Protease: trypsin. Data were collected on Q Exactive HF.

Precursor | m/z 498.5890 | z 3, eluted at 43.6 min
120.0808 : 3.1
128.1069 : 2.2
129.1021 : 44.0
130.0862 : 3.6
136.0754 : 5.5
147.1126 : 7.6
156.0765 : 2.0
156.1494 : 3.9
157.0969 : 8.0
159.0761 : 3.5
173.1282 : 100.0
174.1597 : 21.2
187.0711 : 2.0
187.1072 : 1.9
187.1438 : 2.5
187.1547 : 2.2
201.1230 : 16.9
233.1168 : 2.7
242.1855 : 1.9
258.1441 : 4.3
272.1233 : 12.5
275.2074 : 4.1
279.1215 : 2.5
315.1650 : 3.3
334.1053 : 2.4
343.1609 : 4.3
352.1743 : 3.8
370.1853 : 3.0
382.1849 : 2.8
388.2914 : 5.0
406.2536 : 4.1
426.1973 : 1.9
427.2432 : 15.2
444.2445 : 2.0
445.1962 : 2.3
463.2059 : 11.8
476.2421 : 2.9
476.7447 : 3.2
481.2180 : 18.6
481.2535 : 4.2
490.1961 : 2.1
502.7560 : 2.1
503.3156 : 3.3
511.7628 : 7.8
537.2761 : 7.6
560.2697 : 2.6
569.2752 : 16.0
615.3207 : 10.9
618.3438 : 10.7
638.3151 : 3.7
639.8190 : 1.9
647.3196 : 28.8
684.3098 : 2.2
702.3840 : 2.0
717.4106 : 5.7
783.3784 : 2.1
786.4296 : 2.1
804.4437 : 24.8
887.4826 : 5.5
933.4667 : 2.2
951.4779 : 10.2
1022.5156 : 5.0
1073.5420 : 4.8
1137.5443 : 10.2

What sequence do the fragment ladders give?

The 3+ precursor ion, m/z 498.5890, has neutral mass 1492.745 Da.

y series, read from the C-terminus, beginning at water plus a proton (19.018):
y1 147.1126: +128.0948 = K
y2 275.2074: +128.0948 = K
y3 388.2914: +113.0840 = L/I
y4 503.3156: +115.0242 = D
y5 618.3438: +115.0282 = D
y6 717.4106: +99.0668 = V
y7 804.4437: +87.0331 = S
y8 951.4779: +147.0342 = M(+15.99)
y9 1022.5156: +71.0377 = A
y10 1137.5443: +115.0287 = D
From the last y ion to the whole peptide (MH+): 356.21 = a gap, not read here

In the b series, reading runs from the N-terminus and begins at a proton (1.007):
b2 201.1230: +200.1157 = a gap, perhaps L/I + S, or T + V
b3 258.1441: +57.0211 = G

Given the precursor mass, the b ion at 258.1441 and the y ion at 1137.5443 break bonds that are 99.07 apart: V

These singly charged ions give only part of the sequence: (200.1157 Da)GVDAM(ox)SVDDLKK. L stands for leucine or isoleucine, which have the same mass.

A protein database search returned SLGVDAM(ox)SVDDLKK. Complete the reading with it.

Gap 200.1157 -> SL (200.116)
Peptide mass: 1492.744 Da (calculated).

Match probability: 0.99
Explained peaks: 129.1021 -> y(1)-18, 130.0862 -> y(1)-17, 147.1126 -> y(1), 157.0969 -> internal GV, 159.0761 -> internal DA-28, 173.1282 -> a(2), 187.0711 -> internal DA, 187.1072 -> internal SV, 201.1230 -> b(2), 242.1855 -> internal LK, 258.1441 -> b(3), 272.1233 -> internal GVD, 275.2074 -> y(2), 334.1053 -> internal DAM(ox), 343.1609 -> internal GVDA, 388.2914 -> y(3), 444.2445 -> y(8)-64^2, 476.2421 -> y(8)^2, 476.7447 -> y(8)^2 isotope, 502.7560 -> y(9)-18^2, 503.3156 -> y(4), 511.7628 -> y(9)^2, 537.2761 -> y(10)-64^2, 560.2697 -> y(10)-18^2, 569.2752 -> y(10)^2, 615.3207 -> y(12)-64^2, 618.3438 -> y(5), 638.3151 -> y(12)-18^2, 647.3196 -> y(12)^2, 717.4106 -> y(6), 786.4296 -> y(7)-18, 804.4437 -> y(7), 887.4826 -> y(8)-64, 933.4667 -> y(8)-18, 951.4779 -> y(8), 1022.5156 -> y(9), 1073.5420 -> y(10)-64, 1137.5443 -> y(10)